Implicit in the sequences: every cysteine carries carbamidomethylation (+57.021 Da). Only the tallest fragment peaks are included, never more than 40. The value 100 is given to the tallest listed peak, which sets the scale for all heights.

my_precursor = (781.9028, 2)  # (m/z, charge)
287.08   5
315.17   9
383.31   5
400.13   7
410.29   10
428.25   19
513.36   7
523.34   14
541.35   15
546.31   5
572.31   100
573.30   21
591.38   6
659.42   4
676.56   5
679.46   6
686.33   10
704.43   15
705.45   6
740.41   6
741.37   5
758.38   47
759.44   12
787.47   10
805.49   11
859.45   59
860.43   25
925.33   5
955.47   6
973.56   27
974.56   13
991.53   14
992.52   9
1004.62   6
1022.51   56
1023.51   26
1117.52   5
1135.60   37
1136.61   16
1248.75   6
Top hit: SGGLILYTWPANDR
Confidence in the match: 0.90
Mods: none | Elemental formula: C71H107N19O21 | Bond coverage: 6 of 13 | Measured neutral mass: 1561.791 Da | Residues whose order the peaks leave open: S1-L4, P10-R14
Identified fragments: 572.31 [y5], 758.38 [y6], 859.45 [y7], 1022.51 [y8], 1135.60 [y9], 1248.75 [y10], 315.17 [b4], 428.25 [b5], 541.35 [b6], 704.43 [b7], 805.49 [b8], 991.53 [b9], 740.41 [y6-H2O], 1004.62 [y8-H2O], 1117.52 [y9-H2O], 410.29 [b5-H2O], 523.34 [b6-H2O], 686.33 [b7-H2O], 787.47 [b8-H2O], 973.56 [b9-H2O], 287.08 [a4], 513.36 [a6], 573.30 [y5 iso1], 705.45 [b7 iso1], 759.44 [y6 iso1], 860.43 [y7 iso1], 974.56 [b9-H2O iso1], 992.52 [b9 iso1], 1023.51 [y8 iso1], 1136.61 [y9 iso1]

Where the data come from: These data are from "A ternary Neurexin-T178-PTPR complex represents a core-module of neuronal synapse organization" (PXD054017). The study covers Mus musculus and Rattus norvegicus. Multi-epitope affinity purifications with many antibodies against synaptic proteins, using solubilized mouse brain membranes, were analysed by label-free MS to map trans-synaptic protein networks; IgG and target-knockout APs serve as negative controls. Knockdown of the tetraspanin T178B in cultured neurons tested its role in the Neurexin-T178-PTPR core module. The sample: material: brain membrane fraction; treatment: affinity purification with anti-NRX1-3; method: Orbitrap Elite, CID top10. The digestion used trypsin. Low-resolution MS/MS; allow 0.5 m/z on fragment masses.